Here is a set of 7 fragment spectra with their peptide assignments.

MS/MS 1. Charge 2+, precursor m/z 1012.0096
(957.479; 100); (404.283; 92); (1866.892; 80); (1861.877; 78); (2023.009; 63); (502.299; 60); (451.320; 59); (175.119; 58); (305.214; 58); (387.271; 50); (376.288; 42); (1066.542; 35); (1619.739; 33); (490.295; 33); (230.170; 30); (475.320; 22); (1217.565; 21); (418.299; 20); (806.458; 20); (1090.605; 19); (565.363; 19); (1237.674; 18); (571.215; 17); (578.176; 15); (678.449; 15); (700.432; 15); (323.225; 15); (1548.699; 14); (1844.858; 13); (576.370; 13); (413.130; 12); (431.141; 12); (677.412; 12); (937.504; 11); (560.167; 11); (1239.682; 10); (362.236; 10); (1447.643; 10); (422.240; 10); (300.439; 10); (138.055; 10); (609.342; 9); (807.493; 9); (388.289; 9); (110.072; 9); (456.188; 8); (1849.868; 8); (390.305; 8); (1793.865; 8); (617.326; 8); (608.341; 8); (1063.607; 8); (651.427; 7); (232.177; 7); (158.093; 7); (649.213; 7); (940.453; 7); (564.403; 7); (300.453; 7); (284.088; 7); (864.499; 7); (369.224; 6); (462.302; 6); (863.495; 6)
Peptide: [TMTpro]-VATTEMEPGWDDLVR
P(correct): 99%
Formula: C82[13C]7H140N20[15N]2O29S | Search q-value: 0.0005 | From protein: EPM2A-interacting protein 1 (EPM2AIP1, Q7L775)
Identified fragments:
y1-NH3 158.093
y1 175.119
tag ion 305.214
a1 376.288
y3 387.271
b1 404.283
internal-PGWD 456.188
b2 475.320
y4 502.299
internal-PGWDD 571.215
b3 576.370
y5 617.326
b4 677.412
b5 806.458
b6 937.504
y8-NH3 940.453
y8 957.479
b7 1066.542
y10 1217.565
y12 1447.643
y13 1548.699
y14 1619.739
parent 2023.009

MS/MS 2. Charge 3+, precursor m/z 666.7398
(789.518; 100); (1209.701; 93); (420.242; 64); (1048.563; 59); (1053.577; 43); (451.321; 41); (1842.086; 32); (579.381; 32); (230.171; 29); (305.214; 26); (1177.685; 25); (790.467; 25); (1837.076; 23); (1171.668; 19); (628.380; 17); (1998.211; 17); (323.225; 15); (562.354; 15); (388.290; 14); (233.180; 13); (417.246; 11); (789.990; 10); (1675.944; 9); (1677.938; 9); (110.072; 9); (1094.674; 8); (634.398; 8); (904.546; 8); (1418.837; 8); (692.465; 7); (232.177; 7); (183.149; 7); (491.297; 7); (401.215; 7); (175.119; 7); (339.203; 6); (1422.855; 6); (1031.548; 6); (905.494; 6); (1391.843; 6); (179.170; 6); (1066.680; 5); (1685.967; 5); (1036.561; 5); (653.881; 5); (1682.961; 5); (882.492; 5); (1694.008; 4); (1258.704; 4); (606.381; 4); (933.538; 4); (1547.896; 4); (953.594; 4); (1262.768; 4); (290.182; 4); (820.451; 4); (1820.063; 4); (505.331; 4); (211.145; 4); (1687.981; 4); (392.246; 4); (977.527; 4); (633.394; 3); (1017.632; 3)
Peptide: [TMTpro]-DK[TMTpro]EGTPPLTK[TMTpro]
P(correct): 85%
Other contenders: something unlisted (15%)
Formula: C71[13C]21H155N15[15N]6O26 | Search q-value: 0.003 | From protein: Histone-lysine N-methyltransferase 2A (KMT2A, Q03164)
Identified fragments:
tag ion 305.214
a1 392.246
b1 420.242
y1 451.321
b3++ 491.297
y9++ 789.990
a3 953.594
y7 1017.632
b9 1547.896
parent 1998.211

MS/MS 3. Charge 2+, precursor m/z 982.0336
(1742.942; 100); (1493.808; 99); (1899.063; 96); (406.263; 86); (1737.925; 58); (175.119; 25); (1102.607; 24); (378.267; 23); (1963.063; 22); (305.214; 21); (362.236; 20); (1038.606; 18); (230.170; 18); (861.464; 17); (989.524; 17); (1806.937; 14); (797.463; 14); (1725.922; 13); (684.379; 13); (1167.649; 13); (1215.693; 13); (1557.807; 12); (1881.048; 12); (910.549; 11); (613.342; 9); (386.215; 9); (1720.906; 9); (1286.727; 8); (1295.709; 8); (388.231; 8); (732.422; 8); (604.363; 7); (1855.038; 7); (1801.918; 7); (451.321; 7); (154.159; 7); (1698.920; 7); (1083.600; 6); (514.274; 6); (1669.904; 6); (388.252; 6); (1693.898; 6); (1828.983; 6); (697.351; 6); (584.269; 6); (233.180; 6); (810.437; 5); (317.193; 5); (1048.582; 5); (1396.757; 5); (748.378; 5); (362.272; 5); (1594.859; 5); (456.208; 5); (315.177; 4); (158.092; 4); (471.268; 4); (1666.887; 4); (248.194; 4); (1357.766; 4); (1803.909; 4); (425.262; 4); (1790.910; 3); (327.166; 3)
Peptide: [TMTpro]-TPTQEQLLAAAM[Oxidation]AAAR
P(correct): 99%
Formula: C77[13C]7H144N22[15N]2O27S | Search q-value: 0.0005 | From protein: Adipocyte enhancer-binding protein 1 (AEBP1, Q8IUX7)
Identified fragments:
y1-NH3 158.092
y1 175.119
tag ion 305.214
y3 317.193
internal-PTQ 327.166
a1 378.267
y4 388.231
b1 406.263
internal-PTQE 456.208
y5-CH4SO 471.268
internal-PTQEQ 584.269
b3 604.363
y7-CH4SO 613.342
y8-CH4SO 684.379
internal-PTQEQL 697.351
b4 732.422
y8 748.378
y9-CH4SO 797.463
b5 861.464
y10-CH4SO 910.549
b6 989.524
y11-CH4SO 1038.606
b7 1102.607
y12-CH4SO 1167.649
b8 1215.693
b9 1286.727
y13-CH4SO 1295.709
b10 1357.766
y14-CH4SO 1396.757
y15-CH4SO 1493.808
y15 1557.807
parent 1963.063

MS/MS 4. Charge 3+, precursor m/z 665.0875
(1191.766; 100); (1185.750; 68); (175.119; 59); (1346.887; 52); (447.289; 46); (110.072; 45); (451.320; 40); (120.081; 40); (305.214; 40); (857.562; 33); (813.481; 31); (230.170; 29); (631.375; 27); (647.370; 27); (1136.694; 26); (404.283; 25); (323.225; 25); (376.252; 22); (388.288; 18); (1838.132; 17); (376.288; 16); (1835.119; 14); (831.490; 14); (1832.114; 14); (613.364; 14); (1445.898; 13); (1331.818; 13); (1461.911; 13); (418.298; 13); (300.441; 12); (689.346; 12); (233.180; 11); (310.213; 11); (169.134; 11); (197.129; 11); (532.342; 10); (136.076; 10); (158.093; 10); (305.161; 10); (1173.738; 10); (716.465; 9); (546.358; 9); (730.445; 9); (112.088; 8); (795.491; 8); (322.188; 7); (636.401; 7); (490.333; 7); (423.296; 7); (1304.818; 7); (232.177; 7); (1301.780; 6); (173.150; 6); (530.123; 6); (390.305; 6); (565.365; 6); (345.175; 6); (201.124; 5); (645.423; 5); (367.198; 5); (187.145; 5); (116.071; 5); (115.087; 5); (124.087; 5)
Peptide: [TMTpro]-VQDGK[TMTpro]PVILLFR
P(correct): 99%
Formula: C81[13C]14H159N19[15N]4O22 | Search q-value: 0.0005 | From protein: Aladin (AAAS, Q9NRG9)
Identified fragments:
imm(R-NH3) 112.088
imm(F) 120.081
y1-NH3 158.093
y1 175.119
y2-NH3 305.161
tag ion 305.214
internal-PVI 310.213
y2 322.188
a1 376.288
b1 404.283
internal-PVIL 423.296
b2 532.342
b3 647.370
y11++ 795.491
y7 857.562
b5 1136.694
y9 1346.887
b8 1445.898
y10 1461.911

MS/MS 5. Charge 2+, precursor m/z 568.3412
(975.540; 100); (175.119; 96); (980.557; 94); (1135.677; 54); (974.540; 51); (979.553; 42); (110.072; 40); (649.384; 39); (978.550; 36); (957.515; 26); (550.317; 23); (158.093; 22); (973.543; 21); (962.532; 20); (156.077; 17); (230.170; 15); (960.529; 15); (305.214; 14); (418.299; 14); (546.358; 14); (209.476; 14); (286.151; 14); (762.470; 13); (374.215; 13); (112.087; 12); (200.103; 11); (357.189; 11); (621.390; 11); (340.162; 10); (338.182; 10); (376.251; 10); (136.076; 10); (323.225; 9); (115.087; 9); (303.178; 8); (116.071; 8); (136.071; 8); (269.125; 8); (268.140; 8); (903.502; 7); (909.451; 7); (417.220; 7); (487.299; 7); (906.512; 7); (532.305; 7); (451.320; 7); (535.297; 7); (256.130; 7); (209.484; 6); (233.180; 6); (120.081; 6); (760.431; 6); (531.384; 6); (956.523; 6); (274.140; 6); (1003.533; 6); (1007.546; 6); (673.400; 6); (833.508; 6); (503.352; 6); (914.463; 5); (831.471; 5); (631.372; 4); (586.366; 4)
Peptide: [TMTpro]-ASSVLAQR
P(correct): 99%
Formula: C42[13C]7H87N13[15N]2O15 | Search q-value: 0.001 | From protein: Etoposide-induced protein 2.4 homolog (EI24, O14681)
Identified fragments:
imm(R-NH3) 112.087
y1-NH3 158.093
y1 175.119
internal-SSV-H2O 256.130
internal-SSV 274.140
y2-NH3 286.151
y2 303.178
tag ion 305.214
y3-NH3 357.189
y3 374.215
b1 376.251
y4 487.299
b3-H2O 532.305
b3 550.317
y5 586.366
a4 621.390
b4-H2O 631.372
b4 649.384
y6 673.400
y7 760.431
b5 762.470
b6 833.508
parent 1135.677

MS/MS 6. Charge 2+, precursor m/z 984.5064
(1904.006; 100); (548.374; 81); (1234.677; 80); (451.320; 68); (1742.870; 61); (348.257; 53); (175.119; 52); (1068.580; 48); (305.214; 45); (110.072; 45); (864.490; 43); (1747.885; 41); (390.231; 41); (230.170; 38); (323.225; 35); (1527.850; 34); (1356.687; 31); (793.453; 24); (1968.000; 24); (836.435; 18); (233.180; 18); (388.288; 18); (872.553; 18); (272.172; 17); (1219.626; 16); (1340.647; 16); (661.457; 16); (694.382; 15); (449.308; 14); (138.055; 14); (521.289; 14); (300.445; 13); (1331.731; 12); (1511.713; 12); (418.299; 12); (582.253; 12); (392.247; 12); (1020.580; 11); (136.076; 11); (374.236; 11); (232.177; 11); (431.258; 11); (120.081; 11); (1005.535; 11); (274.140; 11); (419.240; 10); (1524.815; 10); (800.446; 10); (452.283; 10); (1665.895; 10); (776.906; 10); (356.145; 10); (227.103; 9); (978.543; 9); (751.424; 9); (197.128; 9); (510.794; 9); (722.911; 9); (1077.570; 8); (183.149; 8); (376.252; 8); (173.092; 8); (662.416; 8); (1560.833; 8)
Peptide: [TMTpro]-SELSDGIAM[Oxidation]LVAGNDR
P(correct): 90%
Formula: C75[13C]7H139N21[15N]2O30S | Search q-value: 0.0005 | From protein: Tripartite motif-containing protein 54 (TRIM54, Q9BYV2)
Identified fragments:
y1 175.119
tag ion 305.214
b1 392.247
b2 521.289
b5 836.435
y11-CH4SO 1068.580
b8 1077.570
parent 1968.000

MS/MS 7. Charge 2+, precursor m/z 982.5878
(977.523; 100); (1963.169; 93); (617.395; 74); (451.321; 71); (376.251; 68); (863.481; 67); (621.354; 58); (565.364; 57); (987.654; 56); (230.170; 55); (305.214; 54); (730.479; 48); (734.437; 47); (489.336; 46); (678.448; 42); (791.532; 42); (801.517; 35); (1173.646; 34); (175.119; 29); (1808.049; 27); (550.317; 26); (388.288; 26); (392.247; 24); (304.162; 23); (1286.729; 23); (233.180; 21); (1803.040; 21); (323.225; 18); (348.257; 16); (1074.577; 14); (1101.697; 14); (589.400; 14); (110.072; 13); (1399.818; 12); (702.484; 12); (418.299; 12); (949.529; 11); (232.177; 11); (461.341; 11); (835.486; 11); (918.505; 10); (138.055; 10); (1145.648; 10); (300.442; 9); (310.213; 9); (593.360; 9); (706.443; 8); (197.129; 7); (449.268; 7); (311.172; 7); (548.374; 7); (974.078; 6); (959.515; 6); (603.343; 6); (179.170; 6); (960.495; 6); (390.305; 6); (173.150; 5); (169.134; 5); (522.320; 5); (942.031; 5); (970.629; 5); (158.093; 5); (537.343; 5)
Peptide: [TMTpro]-SGTALENPVLLNK[TMTpro]
P(correct): 99%
Formula: C75[13C]14H152N18[15N]4O26 | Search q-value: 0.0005 | From protein: Ubiquitin-like modifier-activating enzyme ATG7 (ATG7, O95352)
Identified fragments:
internal-PV-CO 169.134
internal-PV 197.129
tag ion 305.214
internal-PVL 310.213
internal-NPV 311.172
b1 392.247
b2 449.268
y1 451.321
a3 522.320
internal-PVLLN 537.343
b3 550.317
y2 565.364
a4 593.360
b4-H2O 603.343
b4 621.354
y3 678.448
a5 706.443
b5 734.437
y4 791.532
a6 835.486
b6 863.481
a7 949.529
b7-H2O 959.515
b7-NH3 960.495
y6-NH3 970.629
parent-NH3++ 974.078
b7 977.523
y6 987.654
b8 1074.577
y7 1101.697
a9 1145.648
b9 1173.646
b10 1286.729
b11 1399.818

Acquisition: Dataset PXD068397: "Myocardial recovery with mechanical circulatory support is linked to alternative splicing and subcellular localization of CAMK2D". Species of origin: Homo sapiens. Heart tissue reduced/alkylated (TCEP, chloroacetamide), SP3 Lys-C/trypsin digestion, TiO2 then Fe-NTA phosphopeptide enrichment, TMTpro labelling, high-pH reversed-phase fractionation into 12 fractions, nanoLC C18 on Q Exactive HF-X, DDA top15 HCD. The protease here was trypsin. Spectrometer: Q Exactive HF-X. Multiply charged fragments may be listed at their singly charged m/z, since the data were charge-deconvoluted.